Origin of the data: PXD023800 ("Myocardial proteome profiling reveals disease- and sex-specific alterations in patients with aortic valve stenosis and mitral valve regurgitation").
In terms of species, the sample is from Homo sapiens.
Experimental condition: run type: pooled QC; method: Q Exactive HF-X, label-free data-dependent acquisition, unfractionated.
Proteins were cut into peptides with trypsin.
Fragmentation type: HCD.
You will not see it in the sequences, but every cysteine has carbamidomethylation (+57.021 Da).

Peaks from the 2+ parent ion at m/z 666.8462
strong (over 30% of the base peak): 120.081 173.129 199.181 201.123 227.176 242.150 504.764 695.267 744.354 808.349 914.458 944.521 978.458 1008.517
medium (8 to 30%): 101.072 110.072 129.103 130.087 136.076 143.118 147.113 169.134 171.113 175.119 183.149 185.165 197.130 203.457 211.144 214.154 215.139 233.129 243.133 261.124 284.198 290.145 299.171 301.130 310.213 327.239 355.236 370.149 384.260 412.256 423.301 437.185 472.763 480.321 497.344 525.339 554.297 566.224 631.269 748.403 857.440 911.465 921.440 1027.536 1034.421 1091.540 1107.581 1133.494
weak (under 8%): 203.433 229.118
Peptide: AGLLGLLEEM[+15.9949]RD 99%
Mods: oxidation on M10
Chemical formula: C56H97N15O20S
Calculated mass: 1331.6755 Da
Error: +1.8 ppm
Share of listed intensity explained: 40%
Backbone bonds with an ion: 8 of 11
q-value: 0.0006
Observed mass: 1331.678 Da
Termini: one end was not made by the enzyme
Peak assignments: a2 = 101.07, a3 = 214.15, b3 = 242.15, int(GLL) = 284.20, y2 = 290.15, a4 = 327.24, b4 = 355.24, a5 = 384.26, b5 = 412.26, y3 = 437.19, a6 = 497.34, b6 = 525.34, y4 = 566.22, y5-CH4SO = 631.27, y5 = 695.27, y6-CH4SO = 744.35, y6 = 808.35, y7-CH4SO = 857.44, y8-CH4SO = 914.46, y7 = 921.44, y8 = 978.46, y9-CH4SO = 1027.54, y9 = 1091.54